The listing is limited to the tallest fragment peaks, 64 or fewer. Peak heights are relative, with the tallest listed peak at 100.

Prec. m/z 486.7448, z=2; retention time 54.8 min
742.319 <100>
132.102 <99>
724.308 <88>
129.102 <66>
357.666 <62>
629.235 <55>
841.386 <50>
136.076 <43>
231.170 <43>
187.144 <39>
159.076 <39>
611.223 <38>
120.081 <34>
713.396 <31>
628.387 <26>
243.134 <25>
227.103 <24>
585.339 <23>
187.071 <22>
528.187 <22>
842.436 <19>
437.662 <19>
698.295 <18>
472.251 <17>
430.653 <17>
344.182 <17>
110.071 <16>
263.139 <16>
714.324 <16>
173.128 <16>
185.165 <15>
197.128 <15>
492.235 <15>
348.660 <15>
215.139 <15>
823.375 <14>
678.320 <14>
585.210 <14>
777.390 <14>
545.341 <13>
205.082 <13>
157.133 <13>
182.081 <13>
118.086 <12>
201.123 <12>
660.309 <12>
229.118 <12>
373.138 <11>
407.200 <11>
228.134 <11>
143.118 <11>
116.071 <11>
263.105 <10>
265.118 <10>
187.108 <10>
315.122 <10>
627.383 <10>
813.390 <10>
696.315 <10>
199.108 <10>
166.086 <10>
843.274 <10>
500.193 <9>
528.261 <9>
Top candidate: DAM[+15.9949]GHTIVL 0.99
Modified residues: oxidation on M3
Elemental formula: C41H69N11O14S
Error: +0.4 ppm
Matched intensity: 44%
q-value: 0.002
Source protein: GTPase IMAP family member 2 (GIMAP2, Q9UG22)
Species: Homo sapiens
Fragment annotation:
imm H: 110.071
y1: 132.102
a2: 159.076
b2: 187.071
y2: 231.170
b6(2+): 315.122
a5: 500.193
b5: 528.187
b6-H2O: 611.223
b6: 629.235
b7-CH4SO: 678.320
a7: 714.324
b7-H2O: 724.308
b7: 742.319
b8-CH4SO: 777.390
a8: 813.390
b8-H2O: 823.375
b8: 841.386

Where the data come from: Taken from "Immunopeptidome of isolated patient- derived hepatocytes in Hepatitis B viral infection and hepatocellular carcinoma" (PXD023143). The origin of the sample is Homo sapiens. Conditions of this sample: extract: HLA-I bound peptides (immunoprecipitation). The peptides went into the measurement without being digested by a protease. Fragment spectra were generated by HCD and measured on Orbitrap Fusion Lumos.